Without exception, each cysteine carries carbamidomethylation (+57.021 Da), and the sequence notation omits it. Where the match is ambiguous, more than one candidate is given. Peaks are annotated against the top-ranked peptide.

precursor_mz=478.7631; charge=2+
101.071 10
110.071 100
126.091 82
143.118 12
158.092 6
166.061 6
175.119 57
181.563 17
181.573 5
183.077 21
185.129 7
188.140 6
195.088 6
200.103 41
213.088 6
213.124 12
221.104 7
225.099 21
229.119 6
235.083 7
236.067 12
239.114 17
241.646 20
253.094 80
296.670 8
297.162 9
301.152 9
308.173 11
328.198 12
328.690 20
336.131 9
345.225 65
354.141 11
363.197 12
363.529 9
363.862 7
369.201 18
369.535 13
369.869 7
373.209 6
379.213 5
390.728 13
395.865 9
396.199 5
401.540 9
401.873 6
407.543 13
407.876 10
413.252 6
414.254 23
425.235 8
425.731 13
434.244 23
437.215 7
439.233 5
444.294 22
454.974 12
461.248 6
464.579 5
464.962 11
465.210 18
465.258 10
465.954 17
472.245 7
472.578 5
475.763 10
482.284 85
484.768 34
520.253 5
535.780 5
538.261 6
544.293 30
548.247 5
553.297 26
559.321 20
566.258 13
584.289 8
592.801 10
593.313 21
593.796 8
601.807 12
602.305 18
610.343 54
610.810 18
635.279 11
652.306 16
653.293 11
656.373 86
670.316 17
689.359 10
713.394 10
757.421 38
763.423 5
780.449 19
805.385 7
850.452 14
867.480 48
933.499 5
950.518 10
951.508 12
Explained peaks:
656.37  y(5)
126.09  imm(K(ac)-NH3)
345.23  y(2)
175.12  y(1)
200.10  b(2)
757.42  y(6)
444.29  y(3)
183.08  b(2)-NH3
328.69  y(5)²⁺
559.32  y(4)
328.20  y(2)-NH3
143.12  imm(K(ac))
101.07  imm(Q)
301.15  b(3)
158.09  y(1)-NH3
379.21  y(6)²⁺
Interpretation: AQTPDVK(ac)R - 99%
Modifications: acetylation on K7; Share of listed intensity explained: 29%; Bond coverage: 6 of 7; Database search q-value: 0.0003; Source protein: Protein IFH1 (IFH1, P39520); Species: Saccharomyces cerevisiae; Precursor neutral mass: 955.512 Da

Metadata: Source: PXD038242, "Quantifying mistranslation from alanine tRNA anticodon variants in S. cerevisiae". The sample material stems from Saccharomyces cerevisiae. Conditions of this sample: material: cells; medium: medium lacking leucine and uracil. Enzyme: trypsin. The spectra come from Orbitrap Eclipse, and fragmentation was by HCD.